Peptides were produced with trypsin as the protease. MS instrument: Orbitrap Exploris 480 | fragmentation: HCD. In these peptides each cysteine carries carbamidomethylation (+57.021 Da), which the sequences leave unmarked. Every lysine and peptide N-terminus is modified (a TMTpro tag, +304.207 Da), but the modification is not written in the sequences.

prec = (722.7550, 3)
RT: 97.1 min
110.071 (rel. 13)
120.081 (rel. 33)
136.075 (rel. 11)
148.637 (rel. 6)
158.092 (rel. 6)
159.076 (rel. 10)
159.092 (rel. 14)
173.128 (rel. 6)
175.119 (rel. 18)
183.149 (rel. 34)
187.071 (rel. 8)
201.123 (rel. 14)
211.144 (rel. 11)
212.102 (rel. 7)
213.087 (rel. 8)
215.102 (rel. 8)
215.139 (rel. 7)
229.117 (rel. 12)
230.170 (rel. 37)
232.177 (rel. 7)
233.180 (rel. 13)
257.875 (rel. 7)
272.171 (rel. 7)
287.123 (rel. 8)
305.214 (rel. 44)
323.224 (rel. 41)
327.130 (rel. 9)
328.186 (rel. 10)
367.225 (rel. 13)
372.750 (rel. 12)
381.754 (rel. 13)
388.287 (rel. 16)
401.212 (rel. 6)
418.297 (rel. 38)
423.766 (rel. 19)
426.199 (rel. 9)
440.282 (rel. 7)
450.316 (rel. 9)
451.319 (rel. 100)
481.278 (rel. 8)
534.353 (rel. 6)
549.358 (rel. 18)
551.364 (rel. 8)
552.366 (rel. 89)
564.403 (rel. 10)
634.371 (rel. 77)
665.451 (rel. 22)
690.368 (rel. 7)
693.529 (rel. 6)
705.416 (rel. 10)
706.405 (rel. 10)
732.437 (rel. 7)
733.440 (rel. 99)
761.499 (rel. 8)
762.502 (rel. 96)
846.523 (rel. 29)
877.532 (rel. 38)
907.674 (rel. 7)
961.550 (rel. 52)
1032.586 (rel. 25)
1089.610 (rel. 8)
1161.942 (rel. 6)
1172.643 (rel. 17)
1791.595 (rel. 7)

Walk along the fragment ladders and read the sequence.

The precursor has m/z 722.7550 and charge 3+, which gives a neutral mass of 2165.243 Da.

y ladder, read from the C-terminal end, beginning with water plus a proton (19.018):
y1 451.319: +432.301 = K(+304.21)
y2 552.366: +101.047 = T
y3 665.451: +113.085 = L/I
y4 762.502: +97.051 = P
y5 877.532: +115.030 = D
From the last y ion to the intact peptide (MH+): 1288.72 = a gap, not read here

b ladder, read from the N-terminal end, beginning with a proton (1.007):
b1 418.297: +417.290 = L/I with the terminal +304.21
b3 634.371: +216.074 = perhaps D + T, or E + S (order unknown)
b4 733.440: +99.069 = V
b5 846.523: +113.083 = L/I
b6 961.550: +115.027 = D
b7 1032.586: +71.036 = A
b8 1089.610: +57.024 = G

The complement of y 877.532 lies 200.12 from b 1089.610: perhaps L/I + S, or T + V (order unknown)

Together the steps give L[gap 216.074]VLDAG[gap 200.12]DPLTK, with each open stretch written as its mass. Read L as L or I.

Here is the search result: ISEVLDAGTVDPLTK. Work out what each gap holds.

SE accounts for the 216.074 gap (calc. 216.075).
TV accounts for the 200.12 gap (calc. 200.116).
The whole peptide comes to 2165.244 Da, against 2165.243 measured.

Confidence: high
Peak labels: 451.32 [y1], 552.37 [y2], 665.45 [y3], 762.50 [y4], 381.75 [y4++], 877.53 [y5], 418.30 [b1], 634.37 [b3], 733.44 [b4], 846.52 [b5], 961.55 [b6], 1032.59 [b7], 1089.61 [b8], 534.35 [y2-H2O], 372.75 [y4-H2O++], 1172.64 [b9-H2O], 159.08 [int GT], 173.13 [int TV-CO], 183.15 [int PL-CO], 187.07 [int DA], 201.12 [int TV], 211.14 [int PL], 213.09 [int DP], 215.10 [int VD], 215.14 [int LT], 229.12 [int EV], 328.19 [int VLD], 305.21 [intact tag]